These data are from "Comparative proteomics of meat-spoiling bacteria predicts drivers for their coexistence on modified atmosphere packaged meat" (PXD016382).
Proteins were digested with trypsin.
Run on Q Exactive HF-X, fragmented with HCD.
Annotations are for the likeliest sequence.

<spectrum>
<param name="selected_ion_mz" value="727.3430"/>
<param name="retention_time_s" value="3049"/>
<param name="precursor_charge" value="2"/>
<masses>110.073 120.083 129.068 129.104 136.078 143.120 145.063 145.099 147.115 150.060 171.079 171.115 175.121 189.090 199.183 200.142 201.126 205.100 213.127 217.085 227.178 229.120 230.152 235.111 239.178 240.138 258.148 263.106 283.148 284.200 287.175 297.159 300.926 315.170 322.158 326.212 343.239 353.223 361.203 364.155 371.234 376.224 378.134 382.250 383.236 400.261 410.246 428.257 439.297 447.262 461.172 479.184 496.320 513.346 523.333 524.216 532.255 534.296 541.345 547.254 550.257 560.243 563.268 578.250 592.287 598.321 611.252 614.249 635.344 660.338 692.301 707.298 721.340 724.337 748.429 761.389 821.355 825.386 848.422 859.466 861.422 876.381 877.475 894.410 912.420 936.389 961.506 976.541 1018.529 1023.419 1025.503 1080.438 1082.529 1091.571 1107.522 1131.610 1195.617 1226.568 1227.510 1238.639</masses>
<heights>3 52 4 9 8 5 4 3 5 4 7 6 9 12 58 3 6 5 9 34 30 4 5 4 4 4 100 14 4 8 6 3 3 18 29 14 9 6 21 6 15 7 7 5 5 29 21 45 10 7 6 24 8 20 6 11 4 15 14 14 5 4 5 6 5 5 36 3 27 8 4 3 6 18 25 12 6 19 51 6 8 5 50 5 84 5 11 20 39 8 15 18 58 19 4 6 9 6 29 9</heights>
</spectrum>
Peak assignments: 120.083 (immonium F), 175.121 (y1), 199.183 (a2), 227.178 (b2), 361.203 (y2), 563.268 (y4), 614.249 (y10²⁺), 692.301 (y5), 821.355 (y6), 936.389 (y7), 1023.419 (y8), 1080.438 (y9), 1227.510 (y10)
What it could be:
1) LIFGSDEESDWR (high)
Chemical formula: C64H92N16O23; Calculated mass: 1452.6521 Da; Intensity explained: 17%; Backbone bonds with an ion: 9 of 11; Measured neutral mass: 1452.671 Da
Another precursor seems to contribute: TDFDVELTSAGTAK, 2+, precursor 727.86. Ions: 147.115 (y1), 217.085 (b2), 364.155 (b3), 376.224 (y4), 447.262 (y5), 479.184 (b4), 534.296 (y6), 578.250 (b5), 635.344 (y7), 707.298 (b6), 748.429 (y8), 877.475 (y9), 976.541 (y10), 1091.571 (y11), 1238.639 (y12)